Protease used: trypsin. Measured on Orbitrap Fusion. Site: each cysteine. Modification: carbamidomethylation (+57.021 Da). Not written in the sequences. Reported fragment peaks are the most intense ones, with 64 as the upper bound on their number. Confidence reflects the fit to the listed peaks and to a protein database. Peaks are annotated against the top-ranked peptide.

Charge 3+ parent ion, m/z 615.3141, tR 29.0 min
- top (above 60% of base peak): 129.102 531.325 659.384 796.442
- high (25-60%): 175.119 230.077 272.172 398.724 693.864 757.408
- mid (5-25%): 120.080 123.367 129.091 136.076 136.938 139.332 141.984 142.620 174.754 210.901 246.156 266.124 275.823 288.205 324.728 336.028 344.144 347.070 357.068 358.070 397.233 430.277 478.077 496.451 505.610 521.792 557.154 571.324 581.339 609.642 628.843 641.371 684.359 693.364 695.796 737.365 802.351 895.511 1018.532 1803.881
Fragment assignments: 175.119 -> y1 +R, 246.156 -> y2 +A, 430.277 -> y4 +AI, 531.325 -> y5 +T, 659.384 -> y6 +Q, 796.442 -> y7 +H, 398.724 -> y7^2+, 895.511 -> y8 +V, 521.792 -> y9^2+ +F, 571.324 -> y10^2+ +V, 628.843 -> y11^2+ +D, 693.364 -> y12^2+ +E, 757.408 -> y13^2+ +K, 230.077 -> b2 +ND, 802.351 -> b7, 641.371 -> y6-H2O, 684.359 -> y12-H2O^2+, 609.642 -> parent-NH3^3+, 266.124 -> int HQ, 344.144 -> int EDV, 120.080 -> immonium F, 693.864 -> y12^2+ isotope
Match: NDTKEDVFVHQTAIAR
Match confidence: 99%
Other contenders: none
PTMs: none | Molecular formula: C79H126N24O27 | Explained intensity: 60% | Bonds covered: 13 of 15 | Residues whose order the peaks leave open: N1-D2, A13-I14